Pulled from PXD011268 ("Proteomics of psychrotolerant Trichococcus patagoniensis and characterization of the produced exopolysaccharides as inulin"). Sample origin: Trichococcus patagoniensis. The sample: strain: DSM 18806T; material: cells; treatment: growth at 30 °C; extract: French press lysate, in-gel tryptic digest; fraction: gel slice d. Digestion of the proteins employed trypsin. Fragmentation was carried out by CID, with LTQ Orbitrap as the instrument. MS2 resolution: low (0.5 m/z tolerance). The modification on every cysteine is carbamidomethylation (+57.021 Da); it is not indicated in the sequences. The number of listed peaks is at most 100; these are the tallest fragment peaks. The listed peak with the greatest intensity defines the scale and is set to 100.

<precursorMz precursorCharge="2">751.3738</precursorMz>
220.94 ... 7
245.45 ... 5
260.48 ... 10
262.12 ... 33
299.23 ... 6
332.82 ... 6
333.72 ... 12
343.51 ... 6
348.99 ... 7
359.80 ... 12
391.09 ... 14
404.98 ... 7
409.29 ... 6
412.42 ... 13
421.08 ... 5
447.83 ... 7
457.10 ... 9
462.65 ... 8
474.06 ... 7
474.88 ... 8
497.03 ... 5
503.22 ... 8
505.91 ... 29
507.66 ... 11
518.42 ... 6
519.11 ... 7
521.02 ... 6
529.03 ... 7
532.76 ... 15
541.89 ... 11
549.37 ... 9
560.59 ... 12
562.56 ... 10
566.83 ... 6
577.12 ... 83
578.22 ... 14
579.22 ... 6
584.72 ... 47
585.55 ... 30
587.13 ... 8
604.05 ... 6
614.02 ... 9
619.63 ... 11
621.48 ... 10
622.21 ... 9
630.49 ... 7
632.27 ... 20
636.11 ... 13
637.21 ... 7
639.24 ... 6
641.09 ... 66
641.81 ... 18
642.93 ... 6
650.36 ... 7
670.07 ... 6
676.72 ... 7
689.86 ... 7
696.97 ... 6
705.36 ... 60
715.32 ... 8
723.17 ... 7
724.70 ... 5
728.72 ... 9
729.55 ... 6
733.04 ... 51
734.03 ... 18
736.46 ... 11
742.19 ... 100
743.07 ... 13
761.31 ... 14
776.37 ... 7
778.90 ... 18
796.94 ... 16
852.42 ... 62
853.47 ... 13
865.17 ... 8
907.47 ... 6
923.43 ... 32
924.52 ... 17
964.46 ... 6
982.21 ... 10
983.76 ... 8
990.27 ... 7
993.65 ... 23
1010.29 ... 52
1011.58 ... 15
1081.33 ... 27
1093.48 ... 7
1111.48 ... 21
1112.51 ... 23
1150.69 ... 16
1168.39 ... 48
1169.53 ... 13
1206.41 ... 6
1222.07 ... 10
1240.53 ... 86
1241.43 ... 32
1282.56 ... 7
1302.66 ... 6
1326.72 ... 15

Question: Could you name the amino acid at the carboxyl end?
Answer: It is arginine (R).

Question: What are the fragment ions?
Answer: y2 at 262.12, y3 at 391.09, y5 at 577.12, y6 at 705.36, y7 at 852.42, y8 at 923.43, y9 at 1010.29, y9(2+) at 505.91, y10 at 1081.33, y11 at 1168.39, y11(2+) at 584.72, y12(2+) at 641.09, b2 at 220.94, b4 at 421.08, b7 at 650.36, b11 at 1111.48, b12 at 1240.53, y4-NH3 at 503.22, b5-H2O at 474.06, b7-H2O at 632.27, b9-H2O at 907.47, b10-H2O at 964.46, b11-H2O at 1093.48, parent-H2O(2+) at 742.19, y5 isotope at 578.22, y7 isotope at 853.47, y8 isotope at 924.52, y11 isotope at 1169.53, b12 isotope at 1241.43

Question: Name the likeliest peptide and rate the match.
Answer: GYLSASAFKGEESR
Estimated probability: 0.99

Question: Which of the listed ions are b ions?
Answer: b2, b4, b7, b11 and b12.

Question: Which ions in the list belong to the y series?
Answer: y2, y3, y5, y6, y7, y8, y9, y10, y11 and y12.